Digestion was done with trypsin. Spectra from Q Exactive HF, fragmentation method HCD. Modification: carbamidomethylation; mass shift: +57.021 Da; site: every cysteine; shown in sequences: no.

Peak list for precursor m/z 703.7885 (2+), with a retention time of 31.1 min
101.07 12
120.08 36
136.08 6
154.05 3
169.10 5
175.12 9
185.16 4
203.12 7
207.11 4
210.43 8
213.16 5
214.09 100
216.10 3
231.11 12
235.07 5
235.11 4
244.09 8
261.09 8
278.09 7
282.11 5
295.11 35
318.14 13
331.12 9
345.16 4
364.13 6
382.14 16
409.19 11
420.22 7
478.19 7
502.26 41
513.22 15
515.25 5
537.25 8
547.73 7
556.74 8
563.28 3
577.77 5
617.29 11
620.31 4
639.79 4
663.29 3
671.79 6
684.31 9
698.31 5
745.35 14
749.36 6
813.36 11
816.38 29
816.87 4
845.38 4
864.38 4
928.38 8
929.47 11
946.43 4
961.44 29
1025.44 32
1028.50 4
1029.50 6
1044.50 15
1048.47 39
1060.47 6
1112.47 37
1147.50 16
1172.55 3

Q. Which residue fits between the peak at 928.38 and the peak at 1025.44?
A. A difference of 97.06 is observed; it matches proline (P), residue mass 97.05.

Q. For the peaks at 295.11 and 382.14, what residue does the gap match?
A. The observed gap, 87.03, agrees with the residue mass of serine (S), 87.03.

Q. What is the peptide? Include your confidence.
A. FM[+15.9949]SPDEFQSM[+15.9949]R
Confidence: 99%
Lower-ranked matches: n/a

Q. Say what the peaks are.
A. 1048.47 [y9-CH4SO]; 1112.47 [y9]; 120.08 [imm F]; 295.11 [b2]; 1025.44 [y8]; 961.44 [y8-CH4SO]; 382.14 [b3]; 513.22 [y8++]; 318.14 [b3-CH4SO]; 231.11 [b2-CH4SO]; 101.07 [imm Q]; 813.36 [y6]; 409.19 [y3]; 175.12 [y1]; 684.31 [y5]; 537.25 [y4]; 556.74 [y9++]; 928.38 [y7]; 547.73 [y9-H2O++]; 671.79 [prec-CH4SO++]; 749.36 [y6-CH4SO]; 364.13 [b3-H2O]; 864.38 [y7-CH4SO]; 620.31 [y5-CH4SO]

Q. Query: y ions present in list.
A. y1, y3, y4, y5, y6, y7, y8 and y9.